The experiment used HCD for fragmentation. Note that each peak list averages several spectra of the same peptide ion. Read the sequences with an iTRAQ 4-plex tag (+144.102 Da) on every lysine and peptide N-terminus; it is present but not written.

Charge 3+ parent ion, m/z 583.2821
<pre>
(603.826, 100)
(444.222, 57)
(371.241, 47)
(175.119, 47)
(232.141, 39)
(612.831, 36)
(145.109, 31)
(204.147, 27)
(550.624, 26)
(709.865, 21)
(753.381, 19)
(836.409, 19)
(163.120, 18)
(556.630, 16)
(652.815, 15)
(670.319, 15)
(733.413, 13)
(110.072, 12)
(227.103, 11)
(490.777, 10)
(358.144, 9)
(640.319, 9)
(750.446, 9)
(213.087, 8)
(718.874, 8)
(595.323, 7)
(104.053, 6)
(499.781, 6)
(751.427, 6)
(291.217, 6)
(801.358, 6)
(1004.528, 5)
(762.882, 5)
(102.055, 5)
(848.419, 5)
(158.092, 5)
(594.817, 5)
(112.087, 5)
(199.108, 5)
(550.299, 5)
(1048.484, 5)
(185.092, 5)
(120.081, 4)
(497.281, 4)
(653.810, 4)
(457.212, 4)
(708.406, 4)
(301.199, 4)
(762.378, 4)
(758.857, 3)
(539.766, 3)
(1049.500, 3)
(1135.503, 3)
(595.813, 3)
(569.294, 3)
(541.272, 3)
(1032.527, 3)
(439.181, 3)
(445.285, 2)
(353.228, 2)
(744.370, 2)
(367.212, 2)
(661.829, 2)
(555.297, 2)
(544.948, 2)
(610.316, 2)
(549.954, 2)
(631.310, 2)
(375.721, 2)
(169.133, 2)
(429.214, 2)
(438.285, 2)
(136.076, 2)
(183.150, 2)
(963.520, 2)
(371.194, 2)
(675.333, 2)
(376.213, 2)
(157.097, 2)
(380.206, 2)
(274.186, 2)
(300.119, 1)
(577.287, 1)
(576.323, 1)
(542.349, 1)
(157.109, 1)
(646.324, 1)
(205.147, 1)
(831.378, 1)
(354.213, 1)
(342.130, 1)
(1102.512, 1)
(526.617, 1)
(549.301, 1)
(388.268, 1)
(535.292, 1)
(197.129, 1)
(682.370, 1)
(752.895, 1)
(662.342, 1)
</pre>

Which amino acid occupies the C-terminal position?
Residue: arginine (R).

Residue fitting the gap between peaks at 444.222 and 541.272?
Difference 97.050, in line with proline (P) (residue mass 97.053).

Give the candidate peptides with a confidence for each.
1. SPDPEMVPRGS[Phospho]PVR 99%

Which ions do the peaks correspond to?
102.055: immonium E
104.053: immonium M
112.087: immonium R-NH3
145.109: intact tag
157.109: y1-H2O
158.092: y1-NH3
169.133: int VP-CO
175.119: y1
185.092: int PD-CO
197.129: int VP
199.108: int PE-CO
204.147: a1
205.147: a1 isotope
213.087: int PD
227.103: int PE
232.141: b1
274.186: y2
301.199: a2
342.130: int DPE
353.228: y3-H2O
354.213: y3-NH3
358.144: int PEM
371.241: y3
375.721: y7-H3PO4^2
439.181: int PDPE
444.222: b3
457.212: int PEMV
490.777: y9-H3PO4^2
497.281: y5-H3PO4
539.766: y9^2
541.272: b4
550.624: prec-H3PO4^3
555.297: y10-H3PO4^2
577.287: b9^2
603.826: y11-H3PO4^2
640.319: b11-H3PO4^2
652.815: y11^2
670.319: b5
709.865: y13-H3PO4^2
750.446: y7-H3PO4
758.857: y13^2
801.358: b6
831.378: y7-NH3
848.419: y7

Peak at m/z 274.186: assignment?
The ion at m/z 274.186 is y2, corresponding to the last 2 residues (VR), charge 1+.

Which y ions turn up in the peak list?
y1, y2, y3, y7, y9, y11 and y13.